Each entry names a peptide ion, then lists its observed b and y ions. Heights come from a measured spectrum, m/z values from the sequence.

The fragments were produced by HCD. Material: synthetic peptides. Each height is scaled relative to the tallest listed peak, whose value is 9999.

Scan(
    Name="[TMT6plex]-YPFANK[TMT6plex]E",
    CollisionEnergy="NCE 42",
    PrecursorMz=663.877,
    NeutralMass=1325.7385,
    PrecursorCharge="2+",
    mz=[393.23, 467.76, 490.29, 505.32, 590.35, 619.36, 637.35, 690.40, 708.39, 822.43, 837.47, 934.52],
    RelativeIntensity=[9999, 200, 800, 2199, 200, 3100, 1400, 3601, 800, 500, 1600, 6699],
    label=["b1", "y6++", "b2", "y2", "b6++", "y3", "b3", "y4", "b4", "b5", "y5", "y6"]
)

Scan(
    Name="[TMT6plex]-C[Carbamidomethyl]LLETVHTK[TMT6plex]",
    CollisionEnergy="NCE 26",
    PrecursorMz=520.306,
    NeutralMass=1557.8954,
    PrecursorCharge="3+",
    mz=[307.69, 357.23, 376.28, 390.20, 407.75, 472.27, 477.32, 503.28, 528.82, 541.80, 585.36, 592.32, 614.38, 616.37, 713.45, 745.41, 814.50, 846.46, 945.53],
    RelativeIntensity=[9999, 900, 3000, 200, 1800, 300, 9501, 900, 100, 4099, 300, 1700, 6498, 1500, 400, 3401, 300, 4399, 5000],
    label=["y3++", "y4++", "y1", "b1", "y5++", "y6++", "y2", "b2", "y7++", "b7++", "y8++", "b8++", "y3", "b3", "y4", "b4", "y5", "b5", "b6"]
)

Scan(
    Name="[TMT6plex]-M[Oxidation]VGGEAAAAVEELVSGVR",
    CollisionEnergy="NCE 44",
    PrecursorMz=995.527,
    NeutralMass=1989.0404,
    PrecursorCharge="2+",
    mz=[175.12, 274.19, 331.21, 377.21, 418.24, 476.27, 517.31, 533.30, 590.32, 630.39, 719.36, 759.44, 790.40, 861.43, 888.48, 932.47, 987.55, 1003.51, 1058.58, 1129.62, 1200.66, 1271.70, 1400.74, 1457.76, 1514.78, 1613.85],
    RelativeIntensity=[9999, 1100, 3000, 3501, 2600, 400, 1899, 300, 400, 5600, 1400, 5297, 1700, 1000, 1400, 1000, 1200, 1000, 2099, 2400, 2300, 3701, 500, 1100, 3601, 2099],
    label=["y1", "y2", "y3", "b1", "y4", "b2", "y5", "b3", "b4", "y6", "b5", "y7", "b6", "b7", "y8", "b8", "y9", "b9", "y10", "y11", "y12", "y13", "y14", "y15", "y16", "y17"]
)

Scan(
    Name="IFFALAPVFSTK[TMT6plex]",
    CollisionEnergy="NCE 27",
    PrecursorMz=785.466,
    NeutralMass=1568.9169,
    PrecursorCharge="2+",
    mz=[261.16, 376.28, 408.23, 454.28, 479.27, 489.79, 564.36, 592.35, 663.39, 711.42, 907.55, 978.58, 1091.67, 1162.70],
    RelativeIntensity=[400, 600, 900, 900, 1600, 500, 1200, 700, 1200, 900, 9999, 2500, 600, 300],
    label=["b2", "y1", "b3", "y6++", "b4", "y7++", "y3", "b5", "b6", "y4", "y6", "y7", "y8", "y9"]
)

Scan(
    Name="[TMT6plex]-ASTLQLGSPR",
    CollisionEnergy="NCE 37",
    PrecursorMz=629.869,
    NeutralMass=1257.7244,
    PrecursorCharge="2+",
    mz=[175.12, 272.17, 301.21, 359.20, 388.24, 416.23, 489.29, 529.31, 602.37, 657.37, 730.43, 770.45, 843.51, 871.50, 900.54, 958.53, 987.57],
    RelativeIntensity=[4040, 3232, 4040, 909, 2524, 1817, 5151, 1717, 5961, 1817, 9999, 2020, 2929, 1919, 4040, 5556, 4140],
    label=["y1", "y2", "b1", "y3", "b2", "y4", "b3", "y5", "b4", "y6", "b5", "y7", "b6", "y8", "b7", "y9", "b8"]
)

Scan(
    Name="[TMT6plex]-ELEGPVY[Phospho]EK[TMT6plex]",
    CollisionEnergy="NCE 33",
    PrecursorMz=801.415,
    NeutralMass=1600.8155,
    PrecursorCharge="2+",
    mz=[359.21, 376.28, 472.30, 472.74, 501.25, 505.32, 601.34, 622.31, 658.36, 748.35, 755.41, 854.48, 944.47, 1001.49, 1097.51, 1130.53, 1226.55, 1243.62],
    RelativeIntensity=[9301, 5698, 5097, 400, 300, 1700, 9999, 200, 3899, 1800, 300, 1100, 2099, 4099, 400, 500, 800, 1100],
    label=["b1", "y1", "b2", "y5++", "y6++", "y2", "b3", "y8++", "b4", "y3", "b5", "b6", "y5", "y6", "b7", "y7", "b8", "y8"]
)

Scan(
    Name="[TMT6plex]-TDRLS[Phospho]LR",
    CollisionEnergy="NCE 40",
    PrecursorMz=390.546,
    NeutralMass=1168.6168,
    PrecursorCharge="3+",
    mz=[175.12, 288.20, 301.68, 331.22, 358.22, 446.24],
    RelativeIntensity=[9999, 2300, 5600, 2600, 6000, 5400],
    label=["y1", "y2", "b3++", "b1", "b4++", "b2"]
)

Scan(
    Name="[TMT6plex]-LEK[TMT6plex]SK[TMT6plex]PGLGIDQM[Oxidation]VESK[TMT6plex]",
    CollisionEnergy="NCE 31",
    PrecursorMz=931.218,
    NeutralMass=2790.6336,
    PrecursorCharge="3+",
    mz=[343.25, 376.28, 463.31, 472.30, 592.35, 637.43, 691.42, 714.46, 759.91, 771.01, 799.52, 829.55, 838.45, 856.06, 913.57, 966.51, 977.60, 982.05, 1051.12, 1081.54, 1100.65, 1160.68, 1165.17, 1208.69, 1225.20, 1251.65, 1273.84, 1518.80],
    RelativeIntensity=[606, 909, 1817, 606, 1212, 4545, 909, 606, 909, 2121, 1212, 303, 303, 2121, 9999, 2424, 1515, 303, 909, 909, 606, 606, 1212, 606, 606, 606, 1212, 909],
    label=["b1", "y1", "y2", "b2", "y3", "b5++", "y4", "b7++", "y12++", "b8++", "b9++", "b3", "y5", "b10++", "b11++", "y6", "b12++", "y14++", "b13++", "y7", "b14++", "y15++", "b15++", "b16++", "y16++", "y9", "b5", "y12"]
)

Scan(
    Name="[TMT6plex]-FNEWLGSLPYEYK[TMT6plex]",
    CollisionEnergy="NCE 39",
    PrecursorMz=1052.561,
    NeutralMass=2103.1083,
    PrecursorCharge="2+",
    mz=[376.28, 377.24, 491.28, 539.34, 593.32, 620.32, 668.38, 806.40, 831.45, 919.49, 928.50, 976.51, 1041.58, 1063.54, 1128.61, 1176.63, 1185.64, 1298.72, 1436.74, 1484.80, 1565.78, 1728.85],
    RelativeIntensity=[4499, 2600, 3000, 5400, 600, 8798, 2500, 5400, 500, 3300, 9999, 2400, 1400, 3999, 1000, 1899, 3100, 1300, 300, 600, 300, 300],
    label=["y1", "b1", "b2", "y2", "y8++", "b3", "y3", "b4", "y4", "b5", "y5", "b6", "y6", "b7", "y7", "b8", "y8", "y9", "b10", "y10", "b11", "b12"]
)

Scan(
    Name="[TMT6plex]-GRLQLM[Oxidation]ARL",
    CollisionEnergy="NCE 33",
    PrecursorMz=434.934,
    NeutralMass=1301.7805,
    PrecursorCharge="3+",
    mz=[132.10, 222.15, 278.69, 342.72, 359.24, 399.26, 472.78, 506.28, 508.30, 556.38, 619.36],
    RelativeIntensity=[3999, 7997, 1999, 6000, 9999, 6000, 6000, 6000, 3999, 9999, 3999],
    label=["y1", "b2++", "b3++", "b4++", "y3", "b5++", "b6++", "y4", "b7++", "b3", "y5"]
)